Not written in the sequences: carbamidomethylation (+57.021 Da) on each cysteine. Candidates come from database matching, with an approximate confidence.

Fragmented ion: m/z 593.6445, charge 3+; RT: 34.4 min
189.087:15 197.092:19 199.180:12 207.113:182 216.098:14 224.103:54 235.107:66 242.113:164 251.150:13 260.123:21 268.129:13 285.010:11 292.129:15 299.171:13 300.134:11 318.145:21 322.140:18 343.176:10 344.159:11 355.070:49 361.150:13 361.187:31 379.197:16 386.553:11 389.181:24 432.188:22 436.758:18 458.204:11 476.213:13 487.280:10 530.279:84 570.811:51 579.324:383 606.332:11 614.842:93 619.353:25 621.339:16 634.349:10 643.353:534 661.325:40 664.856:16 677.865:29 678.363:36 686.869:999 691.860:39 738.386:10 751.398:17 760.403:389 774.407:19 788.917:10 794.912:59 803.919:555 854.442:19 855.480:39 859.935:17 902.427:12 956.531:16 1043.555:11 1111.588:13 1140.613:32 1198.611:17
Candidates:
#1 ATSFSGAPSTPRPSIFR - almost certain
Monoisotopic mass: 1777.9111 Da
Intensity explained: 86%
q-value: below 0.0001
Source protein: Nucleoporin NUP152 (NUP152, G0SDP9)
Protein positions: 148-164
Organism: Chaetomium thermophilum
Neutral mass: 1777.912 Da
Matched peaks:
686.869: y(13)^2
803.919: y(15)^2
643.353: y(12)^2
760.403: y(14)^2
579.324: y(10)^2
207.113: int(SF-28)
242.113: b(3)-18
614.842: y(11)^2
235.107: int(SF)
794.912: y(15)-18^2
570.811: y(10)-17^2
855.480: y(7)-17
678.363: y(13)-18^2 isotope
1140.613: y(10)-17
677.865: y(13)-18^2
619.353: y(5)
389.181: b(4)-18
260.123: b(3)
854.442: y(16)^2
322.140: int(SFS)
436.758: y(7)^2
751.398: y(14)-18^2
956.531: y(8)-17
189.087: int(TS)
292.129: int(FSG)
216.098: int(SGA)
476.213: b(5)-18
1043.555: y(9)-17
606.332: y(11)-17^2
487.280: y(8)^2
634.349: y(12)-18^2

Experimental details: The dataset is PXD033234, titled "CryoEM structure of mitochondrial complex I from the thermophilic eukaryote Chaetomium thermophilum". Organism of origin: Thermochaetoides thermophila. Purified complex I reduced with TCEP, alkylated with IAA, digested on S-Trap, C18 desalted; nanoLC on 50 cm C18 column, 45 min gradient, Orbitrap Fusion Lumos data-dependent HCD. Experimental condition: material: purified mitochondrial complex I. Protease used: trypsin. Run on Orbitrap Fusion Lumos, fragmented with HCD.